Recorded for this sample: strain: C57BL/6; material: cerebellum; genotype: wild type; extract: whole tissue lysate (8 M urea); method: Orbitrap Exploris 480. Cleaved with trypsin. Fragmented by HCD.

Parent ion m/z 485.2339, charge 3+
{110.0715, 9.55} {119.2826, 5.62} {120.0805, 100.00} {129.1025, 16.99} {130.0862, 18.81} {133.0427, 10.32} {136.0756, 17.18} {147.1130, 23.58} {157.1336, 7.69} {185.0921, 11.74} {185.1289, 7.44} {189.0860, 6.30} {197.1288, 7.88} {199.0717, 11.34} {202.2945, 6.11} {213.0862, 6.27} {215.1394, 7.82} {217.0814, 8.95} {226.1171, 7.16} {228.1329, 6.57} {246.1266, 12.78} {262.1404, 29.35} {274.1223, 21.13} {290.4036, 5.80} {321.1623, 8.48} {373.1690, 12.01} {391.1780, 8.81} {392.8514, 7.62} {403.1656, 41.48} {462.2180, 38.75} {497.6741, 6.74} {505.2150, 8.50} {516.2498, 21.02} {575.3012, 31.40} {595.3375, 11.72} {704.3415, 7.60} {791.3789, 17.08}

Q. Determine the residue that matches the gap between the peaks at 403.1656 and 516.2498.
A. Gap of 113.0842 observed, consistent with residue mass 113.0841 for leucine or isoleucine (L/I).

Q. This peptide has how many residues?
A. The peptide is 12 residues long.

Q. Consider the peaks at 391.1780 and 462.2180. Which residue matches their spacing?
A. The gap is 71.0400, which matches alanine (A), residue mass 71.0371.

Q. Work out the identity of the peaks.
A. 147.1130 (y1+ +K); 262.1404 (y2+ +D); 391.1780 (y3+ +E); 462.2180 (y4+ +A); 575.3012 (y5+ +L); 704.3415 (y6+ +E); 791.3789 (y7+ +S); 274.1223 (b2+ +C[+57.0215]L); 403.1656 (b3+ +E); 516.2498 (b4+ +L); 129.1025 (y1-H2O+); 130.0862 (y1-NH3+); 373.1690 (y3-H2O+); 133.0427 (a1+); 246.1266 (a2+); 157.1336 (int. LA-CO); 185.1289 (int. LA); 189.0860 (int. SE-CO); 199.0717 (int. SE-H2O); 217.0814 (int. SE); 120.0805 (immonium F)

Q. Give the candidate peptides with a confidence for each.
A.
- C[+57.0215]LELFSELAEDK, near certain

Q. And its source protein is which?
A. Heat shock protein HSP 90-beta (HSP90AB1, P08238, Homo sapiens), residues 412 to 423 (not unique: other genes encoding it, 1).

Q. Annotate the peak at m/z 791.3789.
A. That peak, m/z 791.3789, is y7+: the last 7 residues (SELAEDK), charge 1+.

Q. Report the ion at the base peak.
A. Peak m/z 120.0805 -> immonium F: the immonium ion of phenylalanine.